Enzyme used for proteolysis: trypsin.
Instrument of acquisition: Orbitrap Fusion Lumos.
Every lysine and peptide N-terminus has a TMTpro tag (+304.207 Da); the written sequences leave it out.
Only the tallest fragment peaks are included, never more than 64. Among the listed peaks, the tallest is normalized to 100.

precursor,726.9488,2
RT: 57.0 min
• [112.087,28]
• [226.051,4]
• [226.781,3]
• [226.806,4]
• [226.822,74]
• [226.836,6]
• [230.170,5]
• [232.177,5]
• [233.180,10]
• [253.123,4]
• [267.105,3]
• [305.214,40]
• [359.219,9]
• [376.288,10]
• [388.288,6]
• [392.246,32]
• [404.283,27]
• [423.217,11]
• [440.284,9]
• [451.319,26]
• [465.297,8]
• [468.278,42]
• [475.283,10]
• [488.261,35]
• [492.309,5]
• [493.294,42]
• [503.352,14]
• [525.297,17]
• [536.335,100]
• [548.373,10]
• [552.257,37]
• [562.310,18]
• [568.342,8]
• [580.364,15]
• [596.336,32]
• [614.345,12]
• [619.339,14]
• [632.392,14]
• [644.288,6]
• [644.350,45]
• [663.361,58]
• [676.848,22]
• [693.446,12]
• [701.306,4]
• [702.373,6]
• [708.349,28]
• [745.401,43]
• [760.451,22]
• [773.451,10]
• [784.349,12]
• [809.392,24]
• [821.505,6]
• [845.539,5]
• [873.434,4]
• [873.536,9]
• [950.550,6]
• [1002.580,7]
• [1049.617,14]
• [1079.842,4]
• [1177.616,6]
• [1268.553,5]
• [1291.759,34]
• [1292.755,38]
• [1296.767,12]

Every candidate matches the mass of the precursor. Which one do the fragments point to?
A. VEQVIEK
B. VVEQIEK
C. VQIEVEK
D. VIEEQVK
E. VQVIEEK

VVEQIEK, labeled B.

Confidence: 99%
Fragment matches: whole tag 305.214, a1+ 376.288, b1+ 404.283, y1+ 451.319, b2+ 503.352, y2+ 580.364, b3+ 632.392, y3+ 693.446, b4+ 760.451, y4+ 821.505, a5+ 845.539, b5+ 873.536, y5+ 950.550, b6+ 1002.580, y6+ 1049.617